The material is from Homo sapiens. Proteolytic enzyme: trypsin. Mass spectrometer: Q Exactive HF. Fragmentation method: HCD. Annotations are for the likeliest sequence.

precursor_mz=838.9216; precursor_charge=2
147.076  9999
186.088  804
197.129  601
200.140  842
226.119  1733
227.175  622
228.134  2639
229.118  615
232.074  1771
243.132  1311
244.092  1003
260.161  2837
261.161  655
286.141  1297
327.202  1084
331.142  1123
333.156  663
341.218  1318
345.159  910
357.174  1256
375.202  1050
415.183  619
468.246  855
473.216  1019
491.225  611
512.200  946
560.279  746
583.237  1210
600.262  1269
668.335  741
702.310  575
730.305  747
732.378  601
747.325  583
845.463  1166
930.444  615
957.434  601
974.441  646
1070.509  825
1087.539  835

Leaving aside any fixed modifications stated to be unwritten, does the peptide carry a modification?
No modifications to list.

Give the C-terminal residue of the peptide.
Glutamine, i.e. Q.

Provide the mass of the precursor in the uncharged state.
1675.829 Da, which is the difference m/z − 1.00728 multiplied by 2.

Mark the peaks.
147.076 = y1, 260.161 = y2, 228.134 = int. LN, 232.074 = int. QC, 341.218 = int. LNL, 243.132 = y2-NH3, 286.141 = b3, 600.262 = b6, 357.174 = int. LEN, 583.237 = b6-NH3, 331.142 = int. VQC, 327.202 = int. NLV, 375.202 = int. FLN, 473.216 = y4-H2O, 244.092 = int. EN, 512.200 = b5-NH3, 345.159 = y3-H2O, 200.140 = int. LN-CO, 1087.539 = b10, 1070.509 = b10-NH3, 186.088 = int. NA, 730.305 = b7-NH3, 333.156 = int. NAF, 261.161 = int. FL, 974.441 = b9, 415.183 = b4, 229.118 = int. DL, 491.225 = y4, 957.434 = b9-NH3, 747.325 = b7

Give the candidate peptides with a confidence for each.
{"GDLENAFLNLVQCIQ": 0.99}